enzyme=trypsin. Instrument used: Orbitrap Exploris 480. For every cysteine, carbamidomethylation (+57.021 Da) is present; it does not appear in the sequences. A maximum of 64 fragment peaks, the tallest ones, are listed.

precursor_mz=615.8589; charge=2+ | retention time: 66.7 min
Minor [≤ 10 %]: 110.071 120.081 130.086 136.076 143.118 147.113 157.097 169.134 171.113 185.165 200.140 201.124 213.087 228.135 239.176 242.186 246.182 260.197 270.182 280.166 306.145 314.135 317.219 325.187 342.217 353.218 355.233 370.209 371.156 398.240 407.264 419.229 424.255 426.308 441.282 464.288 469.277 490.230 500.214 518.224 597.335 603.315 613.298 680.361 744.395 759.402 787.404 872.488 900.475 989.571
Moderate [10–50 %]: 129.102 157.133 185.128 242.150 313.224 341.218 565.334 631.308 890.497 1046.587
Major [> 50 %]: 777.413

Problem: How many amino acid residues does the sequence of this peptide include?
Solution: 12 residues.

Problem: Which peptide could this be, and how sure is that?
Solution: {"AIGVIPDTGFLK": 0.99}

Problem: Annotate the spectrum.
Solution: F immonium = 120.081, y1-H2O = 129.102, y1-NH3 = 130.086, int IG-CO = 143.118, y1 = 147.113, int GV = 157.097, a2 = 157.133, int IG = 171.113, b2 = 185.128, int PD = 213.087, b3 = 242.150, y2-H2O = 242.186, y2 = 260.197, int IGV = 270.182, int TGF = 306.145, a4 = 313.224, int PDT = 314.135, b4 = 341.218, int PDTG = 371.156, y3 = 407.264, int TGFL = 419.229, y4 = 464.288, int PDTGF = 518.224, y5 = 565.334, int PDTGFL = 631.308, y6 = 680.361, y7-H2O = 759.402, y7 = 777.413, y8-H2O = 872.488, y8 = 890.497, y9 = 989.571, y10 = 1046.587

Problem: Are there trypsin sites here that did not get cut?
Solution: No site was missed.